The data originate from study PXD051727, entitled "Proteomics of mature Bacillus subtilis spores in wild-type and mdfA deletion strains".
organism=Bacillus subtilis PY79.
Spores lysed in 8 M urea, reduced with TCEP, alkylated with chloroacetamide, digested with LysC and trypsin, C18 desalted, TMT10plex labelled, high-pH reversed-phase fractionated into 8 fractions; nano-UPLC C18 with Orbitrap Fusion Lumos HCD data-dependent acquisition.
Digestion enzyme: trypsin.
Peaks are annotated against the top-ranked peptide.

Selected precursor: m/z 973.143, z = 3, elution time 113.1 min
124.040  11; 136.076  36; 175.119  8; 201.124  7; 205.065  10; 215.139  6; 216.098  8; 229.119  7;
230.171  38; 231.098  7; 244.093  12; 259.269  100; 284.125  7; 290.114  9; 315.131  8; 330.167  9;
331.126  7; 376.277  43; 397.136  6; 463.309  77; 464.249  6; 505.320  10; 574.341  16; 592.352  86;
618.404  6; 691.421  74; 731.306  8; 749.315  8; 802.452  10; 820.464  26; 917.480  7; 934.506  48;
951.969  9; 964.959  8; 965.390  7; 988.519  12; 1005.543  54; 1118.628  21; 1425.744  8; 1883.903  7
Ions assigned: immonium Y (136.076) | int DL-CO (201.124) | b2 (205.065) | int TI (215.139) | int SQ (216.098) | int DL (229.119) | tag ion (230.171) | int TE (231.098) | int QD (244.093) | int ANE (315.131) | int DTI (330.167) | int SQD (331.126) | y1 (376.277) | y2 (463.309) | y3-H2O (574.341) | y3 (592.352) | y4 (691.421) | b7-H2O (731.306) | b7 (749.315) | y5-H2O (802.452) | y5 (820.464) | y6-NH3 (917.480) | y6 (934.506) | b9 (965.390) | y7-NH3 (988.519) | y7 (1005.543) | y8 (1118.628) | y11 (1425.744)
ID: GM(ox)SQDTITDLATEIGSYLANEVESK(tmt)
Est. probability: 0.99
Not ruled out: nothing close
Chemical formula: C120[13C]4H202N29[15N]O48S
Explained intensity: 78%
Bond coverage: 12 of 24
Source protein: Uncharacterized protein YmfJ (ymfJ, O31768)
Protein's organism: Bacillus subtilis
Neutral mass: 2916.407 Da
Order taken from the database: G1-M2, S3-I7, T8-D9, L10-I14, G15-Y17